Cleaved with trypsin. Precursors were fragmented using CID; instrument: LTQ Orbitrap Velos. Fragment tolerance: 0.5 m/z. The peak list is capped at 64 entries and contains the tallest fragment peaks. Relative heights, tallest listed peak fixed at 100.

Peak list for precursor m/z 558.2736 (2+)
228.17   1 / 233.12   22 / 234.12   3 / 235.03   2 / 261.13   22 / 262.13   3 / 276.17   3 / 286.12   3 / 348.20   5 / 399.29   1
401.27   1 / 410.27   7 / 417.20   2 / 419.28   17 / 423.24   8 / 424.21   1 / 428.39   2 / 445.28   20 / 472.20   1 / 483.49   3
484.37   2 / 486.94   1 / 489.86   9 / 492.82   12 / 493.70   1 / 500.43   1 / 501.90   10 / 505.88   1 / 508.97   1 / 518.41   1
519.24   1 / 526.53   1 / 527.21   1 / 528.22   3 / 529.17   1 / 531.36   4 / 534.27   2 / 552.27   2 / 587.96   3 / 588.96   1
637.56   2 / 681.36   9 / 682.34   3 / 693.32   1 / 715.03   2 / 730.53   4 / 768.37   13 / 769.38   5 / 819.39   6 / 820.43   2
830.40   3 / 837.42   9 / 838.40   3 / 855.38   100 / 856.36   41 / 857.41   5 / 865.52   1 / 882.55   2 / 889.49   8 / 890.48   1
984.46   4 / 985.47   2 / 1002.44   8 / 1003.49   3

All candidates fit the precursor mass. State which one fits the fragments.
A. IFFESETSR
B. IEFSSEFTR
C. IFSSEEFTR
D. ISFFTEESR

C fits best. A count of matched b and y ions gives 6 for A, 6 for B, 12 for C and 5 for D.

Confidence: almost certain
Fragment ions: {"a(2)": 233.12, "b(2)": 261.13, "y(2)": 276.17, "b(3)": 348.20, "b(4)-H2O": 417.20, "y(7)-H2O²⁺": 419.28, "y(3)": 423.24, "y(3) iso1": 424.21, "y(7)²⁺": 428.39, "y(8)-H2O²⁺": 492.82, "y(8)²⁺": 501.90, "y(5)": 681.36, "y(5) iso1": 682.34, "b(6)": 693.32, "y(6)": 768.37, "y(6) iso1": 769.38, "y(7)-H2O": 837.42, "y(7)": 855.38, "y(7) iso1": 856.36, "y(8)-H2O": 984.46, "y(8)": 1002.44, "y(8) iso1": 1003.49}